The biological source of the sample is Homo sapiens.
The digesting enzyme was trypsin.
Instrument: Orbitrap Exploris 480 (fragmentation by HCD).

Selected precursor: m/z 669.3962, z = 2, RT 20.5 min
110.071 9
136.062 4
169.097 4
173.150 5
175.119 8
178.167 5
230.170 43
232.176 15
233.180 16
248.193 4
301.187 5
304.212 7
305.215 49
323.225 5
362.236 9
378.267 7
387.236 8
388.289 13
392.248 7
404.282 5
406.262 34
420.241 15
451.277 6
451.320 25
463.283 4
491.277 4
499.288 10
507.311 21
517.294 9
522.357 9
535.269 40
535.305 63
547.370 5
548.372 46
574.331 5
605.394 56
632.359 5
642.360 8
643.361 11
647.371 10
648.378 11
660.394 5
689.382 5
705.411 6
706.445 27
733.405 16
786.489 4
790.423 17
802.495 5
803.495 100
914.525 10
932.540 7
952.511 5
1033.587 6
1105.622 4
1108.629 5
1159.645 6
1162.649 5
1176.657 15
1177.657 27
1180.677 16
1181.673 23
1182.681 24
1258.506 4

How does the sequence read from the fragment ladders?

Precursor at m/z 669.3962 and 2+, hence neutral mass 1336.778 Da.

For the y series, read from the C-terminus and start from water plus a proton (19.018):
y1 451.320: +432.302 = K(+304.21)
y2 548.372: +97.052 = P
y3 605.394: +57.022 = G
y4 706.445: +101.051 = T
y5 803.495: +97.050 = P
y6 932.540: +129.045 = E
From the last y ion to the whole peptide (MH+): 405.25 = T with the terminal +304.21

b series read N-terminus first; origin at a proton (1.007):
b1 406.262: +405.255 = T with the terminal +304.21
b2 535.305: +129.043 = E
b3 632.359: +97.054 = P
b4 733.405: +101.046 = T
b5 790.423: +57.018 = G
How far from the last b ion to MH+ minus water? 529.35 = perhaps K(+304.21) + P (order unknown)

The peptide comes out as [+304.2071]-TEPTGPK[+304.2071], calculated mass 1336.785 Da.

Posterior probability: 99%
Peak identities: 451.320 y1; 548.372 y2; 605.394 y3; 706.445 y4; 803.495 y5; 932.540 y6; 406.262 b1; 535.305 b2; 632.359 b3; 733.405 b4; 790.423 b5; 914.525 y6-H2O; 517.294 b2-H2O; 378.267 a1; 507.311 a2; 705.411 a4; 660.394 precursor-H2O^2; 305.215 tag ion